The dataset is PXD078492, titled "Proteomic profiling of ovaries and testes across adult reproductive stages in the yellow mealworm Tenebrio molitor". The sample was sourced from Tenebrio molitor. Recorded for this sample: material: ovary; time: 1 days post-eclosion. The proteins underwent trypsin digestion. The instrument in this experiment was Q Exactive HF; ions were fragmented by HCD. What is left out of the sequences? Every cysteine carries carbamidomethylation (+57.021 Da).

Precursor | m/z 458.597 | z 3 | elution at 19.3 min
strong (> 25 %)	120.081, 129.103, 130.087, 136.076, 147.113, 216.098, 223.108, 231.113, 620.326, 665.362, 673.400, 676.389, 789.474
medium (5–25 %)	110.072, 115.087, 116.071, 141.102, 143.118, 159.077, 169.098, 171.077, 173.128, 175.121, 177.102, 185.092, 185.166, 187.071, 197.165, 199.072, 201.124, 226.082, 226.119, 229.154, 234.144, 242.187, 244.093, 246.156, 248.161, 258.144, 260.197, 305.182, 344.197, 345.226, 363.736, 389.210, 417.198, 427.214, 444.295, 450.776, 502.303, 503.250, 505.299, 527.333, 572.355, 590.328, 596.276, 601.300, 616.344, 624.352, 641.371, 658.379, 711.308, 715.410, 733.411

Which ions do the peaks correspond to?
- y(1), 147.11
- y(2), 248.16
- y(3), 305.18
- y(5), 505.30
- y(6), 620.33
- y(7), 733.41
- b(4), 527.33
- b(5), 641.37
- y(1)-H2O, 129.10
- y(1)-NH3, 130.09
- y(2)-NH3^2, 116.07
- b(5)-NH3, 624.35

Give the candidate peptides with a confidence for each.
1. RKIENLDTVGTK [very high]

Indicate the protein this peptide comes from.
Transferrin-like domain-containing protein (GEV33_008718, A0A8J6LC27), residues 607 to 618.

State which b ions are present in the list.
b4 and b5.

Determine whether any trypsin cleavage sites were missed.
Yes: after R1 and K2 (2 in all).